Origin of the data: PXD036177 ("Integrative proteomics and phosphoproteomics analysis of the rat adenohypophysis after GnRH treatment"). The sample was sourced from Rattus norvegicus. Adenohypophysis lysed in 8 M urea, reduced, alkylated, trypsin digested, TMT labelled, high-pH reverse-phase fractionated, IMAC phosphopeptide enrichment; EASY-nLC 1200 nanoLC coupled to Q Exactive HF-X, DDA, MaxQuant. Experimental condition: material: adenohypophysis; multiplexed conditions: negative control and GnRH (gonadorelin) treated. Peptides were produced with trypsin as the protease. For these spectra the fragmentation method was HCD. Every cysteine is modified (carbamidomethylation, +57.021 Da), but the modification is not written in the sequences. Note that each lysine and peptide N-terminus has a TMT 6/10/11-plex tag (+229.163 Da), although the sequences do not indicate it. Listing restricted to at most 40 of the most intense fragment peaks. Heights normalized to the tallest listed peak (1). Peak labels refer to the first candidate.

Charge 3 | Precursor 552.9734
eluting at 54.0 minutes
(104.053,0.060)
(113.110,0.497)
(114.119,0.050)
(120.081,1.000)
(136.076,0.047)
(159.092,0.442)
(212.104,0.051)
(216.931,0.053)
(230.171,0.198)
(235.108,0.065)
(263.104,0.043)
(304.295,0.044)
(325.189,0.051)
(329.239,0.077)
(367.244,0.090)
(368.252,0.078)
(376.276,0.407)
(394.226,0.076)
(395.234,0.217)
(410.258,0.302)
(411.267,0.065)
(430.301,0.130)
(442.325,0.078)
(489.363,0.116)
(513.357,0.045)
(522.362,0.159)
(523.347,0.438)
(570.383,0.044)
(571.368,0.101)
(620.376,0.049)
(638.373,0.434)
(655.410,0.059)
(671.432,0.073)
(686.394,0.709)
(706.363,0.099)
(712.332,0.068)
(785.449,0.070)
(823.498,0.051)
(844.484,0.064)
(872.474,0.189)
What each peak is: F immonium (120.08) | W immonium (159.09) | whole tag (230.17) | internal FD-28 (235.11) | internal FD (263.10) | b1 (329.24) | y1 (376.28) | b2 (442.33) | y2 (523.35) | b3 (571.37) | y3 (638.37) | b4 (686.39) | y4 (785.45) | a5 (844.48) | b5 (872.47)
Top hit: VLEDWFDFK
P(correct): 99%
Molecular formula: C75[13C]8H119N13[15N]2O20 | Error: +1.1 ppm | Explained intensity: 63% | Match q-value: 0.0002 | From protein: 2'-5'-oligoadenylate synthase-like protein 1 (Oasl, G3V645) | Residues: 479-487